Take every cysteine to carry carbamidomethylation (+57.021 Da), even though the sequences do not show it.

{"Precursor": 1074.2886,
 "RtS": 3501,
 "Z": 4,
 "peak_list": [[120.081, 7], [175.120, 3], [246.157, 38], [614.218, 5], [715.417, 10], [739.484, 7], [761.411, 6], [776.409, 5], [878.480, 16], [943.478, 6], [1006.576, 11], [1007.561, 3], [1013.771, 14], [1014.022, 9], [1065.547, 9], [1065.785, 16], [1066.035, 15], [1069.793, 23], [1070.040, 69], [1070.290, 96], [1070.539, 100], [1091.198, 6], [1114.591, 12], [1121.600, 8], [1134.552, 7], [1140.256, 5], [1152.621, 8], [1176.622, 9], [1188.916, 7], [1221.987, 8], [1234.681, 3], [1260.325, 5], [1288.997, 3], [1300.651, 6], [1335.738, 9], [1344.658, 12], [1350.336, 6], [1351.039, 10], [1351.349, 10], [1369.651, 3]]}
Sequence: QDWSDHAIWWEQKRQWLLQTHWTLDKYGILADAR
ID confidence: good, 90%
Mods: none
Formula: C199H285N55O53
Calculated monoisotopic mass: 4293.1297 Da
Explained intensity: 71%
Backbone bonds with an ion: 12 of 33
Protein's organism: Homo sapiens
Neutral mass: 4293.125 Da
Peak labels: 175.120 y1, 246.157 y2, 614.218 b5-H2O, 715.417 y7, 761.411 y13^2, 878.480 y8, 1006.576 y9, 1069.793 precursor-H2O^4, 1070.040 precursor-NH3^4, 1070.290 precursor-NH3^4 M+1, 1070.539 precursor-NH3^4 M+2, 1114.591 y26^3, 1121.600 y10, 1234.681 y11, 1288.997 y31^3, 1335.738 y12, 1350.336 b32^3, 1351.039 y32^3

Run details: The specimen is from Homo sapiens. Proteins were proteolysed with trypsin. Tandem mass spectra were obtained by HCD.